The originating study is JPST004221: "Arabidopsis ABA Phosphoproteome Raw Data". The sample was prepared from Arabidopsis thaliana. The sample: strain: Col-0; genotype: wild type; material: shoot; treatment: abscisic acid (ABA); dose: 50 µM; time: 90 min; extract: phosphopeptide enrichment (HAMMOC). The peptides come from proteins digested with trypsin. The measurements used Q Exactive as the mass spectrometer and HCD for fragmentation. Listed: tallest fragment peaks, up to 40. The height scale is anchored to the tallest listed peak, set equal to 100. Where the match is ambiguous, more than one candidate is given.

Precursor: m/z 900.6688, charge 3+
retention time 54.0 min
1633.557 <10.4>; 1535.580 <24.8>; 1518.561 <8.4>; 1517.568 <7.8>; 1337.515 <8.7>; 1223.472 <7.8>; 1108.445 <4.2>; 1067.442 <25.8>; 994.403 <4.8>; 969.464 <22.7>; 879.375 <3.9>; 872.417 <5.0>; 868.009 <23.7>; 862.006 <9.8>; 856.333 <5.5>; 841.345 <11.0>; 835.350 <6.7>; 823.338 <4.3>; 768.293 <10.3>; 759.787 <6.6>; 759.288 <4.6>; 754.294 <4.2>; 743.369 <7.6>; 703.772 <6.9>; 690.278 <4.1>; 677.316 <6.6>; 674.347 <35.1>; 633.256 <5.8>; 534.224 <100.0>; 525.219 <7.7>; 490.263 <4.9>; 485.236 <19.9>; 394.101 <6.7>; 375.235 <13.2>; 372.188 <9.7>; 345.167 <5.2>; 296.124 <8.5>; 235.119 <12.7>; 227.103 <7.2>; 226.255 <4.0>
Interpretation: HPQWQSDDGGDNS[Phospho]EPES[Phospho]PSDSLR, probability 0.99
Modifications: phosphorylation on S13 and phosphorylation on S17; Molecular formula: C103H152N32O50P2; Bond coverage: 12 of 22; From protein: Sucrose-phosphate synthase 1 (SPS1, Q94BT0); Position in protein: 672-694; Residues whose order the peaks leave open: H1-P2, Q3-Q5, S6-D7, S13-E14, P15-E16, P18-S19, S21-R23
What each peak is:
534.224,y9 2+
674.347,y6
1067.442,y9
1535.580,b14-H3PO4
868.009,parent-H3PO4 3+
969.464,y9-H3PO4
485.236,y9-H3PO4 2+
375.235,y3
235.119,b2
841.345,y7
1633.557,b14
768.293,b14-H3PO4 2+
372.188,y7-H3PO4 2+
1337.515,b12
1223.472,b11
525.219,y9-H2O 2+
743.369,y7-H3PO4
227.103,EP internal
703.772,b13-H3PO4 2+
394.101,S[Phospho]EP internal
677.316,b5
633.256,y11-H3PO4 2+
345.167,b3-H2O
872.417,y8-H3PO4
490.263,y4
994.403,b8
823.338,y7-H2O
1108.445,b10
690.278,y12-H3PO4 2+
879.375,b7